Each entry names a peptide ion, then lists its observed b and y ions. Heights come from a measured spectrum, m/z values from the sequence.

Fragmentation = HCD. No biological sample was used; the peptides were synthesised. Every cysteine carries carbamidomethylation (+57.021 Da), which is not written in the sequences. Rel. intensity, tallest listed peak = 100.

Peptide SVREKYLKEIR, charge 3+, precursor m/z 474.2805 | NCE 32
175.119 82.3 "y(1)+"
187.108 8.4 "b(2)+"
288.203 64.9 "y(2)+"
329.716 14.8 "y(5)++"
382.208 21.5 "b(6)++"
411.248 10.3 "y(6)++"
417.246 52.0 "y(3)+"
438.751 11.5 "b(7)++"
472.251 9.3 "b(4)+"
539.816 7.7 "y(8)++"
545.341 100.0 "y(4)+"
567.319 11.4 "b(9)++"
600.346 47.8 "b(5)+"
658.425 49.1 "y(5)+"
763.410 22.9 "b(6)+"
821.488 12.7 "y(6)+"
876.494 16.7 "b(7)+"

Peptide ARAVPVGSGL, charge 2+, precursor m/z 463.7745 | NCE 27
132.102 38.2 "y(1)+"
189.123 86.9 "y(2)+"
228.146 2.0 "b(2)+"
248.156 22.8 "b(5)++"
276.155 18.9 "y(3)+"
297.690 6.5 "b(6)++"
299.183 3.3 "b(3)+"
326.200 13.6 "b(7)++"
333.177 15.8 "y(4)+"
369.716 13.9 "b(8)++"
398.251 80.2 "b(4)+"
432.245 3.0 "y(5)+"
495.304 2.4 "b(5)+"
529.298 50.0 "y(6)+"
594.372 100.0 "b(6)+"
651.394 70.3 "b(7)+"
738.426 88.9 "b(8)+"
795.447 84.6 "b(9)+"

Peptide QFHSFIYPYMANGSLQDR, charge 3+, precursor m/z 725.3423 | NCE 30
175.119 50.9 "y(1)+"
510.751 33.9 "b(8)++"
531.289 16.7 "y(4)+"
675.342 34.7 "y(6)+"
693.321 9.3 "b(11)++"
760.378 48.5 "b(6)+"
789.385 92.6 "y(7)+"
860.422 100.0 "y(8)+"
923.441 96.8 "b(7)+"
991.463 52.1 "y(9)+"
1183.557 17.3 "b(9)+"
1251.579 14.3 "y(11)+"

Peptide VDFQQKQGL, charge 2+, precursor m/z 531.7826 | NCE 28
132.102 61.4 "y(1)+"
189.123 49.5 "y(2)+"
215.103 93.8 "b(2)+"
317.182 18.3 "y(3)+"
351.201 10.5 "y(6)++"
362.171 23.0 "b(3)+"
373.695 2.2 "b(6)++"
424.735 72.5 "y(7)++"
437.725 5.1 "b(7)++"
445.277 68.8 "y(4)+"
466.235 21.4 "b(8)++"
482.248 3.8 "y(8)++"
490.230 15.1 "b(4)+"
573.336 100.0 "y(5)+"
618.288 21.7 "b(5)+"
701.394 52.2 "y(6)+"
746.383 10.3 "b(6)+"
848.462 83.2 "y(7)+"
874.442 32.0 "b(7)+"
931.463 62.1 "b(8)+"
963.489 73.0 "y(8)+"

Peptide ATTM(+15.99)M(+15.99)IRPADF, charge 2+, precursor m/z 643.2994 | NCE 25
166.086 9.2 "y(1)+"
173.092 12.7 "b(2)+"
274.140 2.0 "b(3)+"
281.113 15.3 "y(2)+"
352.150 1.6 "y(3)+"
419.202 3.2 "b(7)++"
421.175 5.7 "b(4)+"
433.215 0.5 "y(7)++"
449.203 100.0 "y(4)+"
467.728 1.9 "b(8)++"
503.246 5.9 "b(9)++"
506.733 22.8 "y(8)++"
557.257 92.2 "y(9)++"
560.760 22.1 "b(10)++"
568.211 9.3 "b(5)+"
605.304 86.1 "y(5)+"
607.781 19.4 "y(10)++"
681.295 13.1 "b(6)+"
718.388 29.1 "y(6)+"
837.396 71.2 "b(7)+"
865.424 41.6 "y(7)+"
934.448 0.8 "b(8)+"
1005.486 7.1 "b(9)+"
1012.459 26.1 "y(8)+"
1113.507 23.5 "y(9)+"
1120.513 4.8 "b(10)+"
1214.554 0.7 "y(10)+"

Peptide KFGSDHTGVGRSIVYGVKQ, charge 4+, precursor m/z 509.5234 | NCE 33
147.076 100.0 "y(1)+"
275.171 23.3 "y(2)+"
276.171 5.1 "b(2)+"
297.666 1.2 "y(5)++"
336.659 9.9 "b(6)++"
374.240 1.3 "y(3)+"
387.182 4.3 "b(7)++"
410.539 0.6 "b(12)+++"
415.693 1.3 "b(8)++"
420.224 0.5 "b(4)+"
431.261 4.0 "y(4)+"
481.256 1.9 "b(14)+++"
500.948 1.4 "y(14)+++"
535.251 10.1 "b(5)+"
535.611 0.8 "b(15)+++"
539.290 1.2 "y(15)+++"
553.819 2.2 "y(10)++"
554.618 3.9 "b(16)+++"
568.301 1.7 "y(16)+++"
587.308 12.2 "y(17)+++"
587.641 9.9 "b(17)+++"
594.325 5.2 "y(5)+"
603.354 1.7 "y(11)++"
615.305 1.4 "b(12)++"
630.339 10.9 "b(18)+++"
631.864 11.0 "y(12)++"
636.331 18.8 "y(18)+++"
671.847 4.5 "b(13)++"
682.388 8.2 "y(13)++"
693.393 1.2 "y(6)+"
721.381 6.3 "b(14)++"
750.918 1.2 "y(14)++"
773.358 0.9 "b(7)+"
802.913 4.2 "b(15)++"
831.423 17.5 "b(16)++"
880.958 7.5 "b(17)++"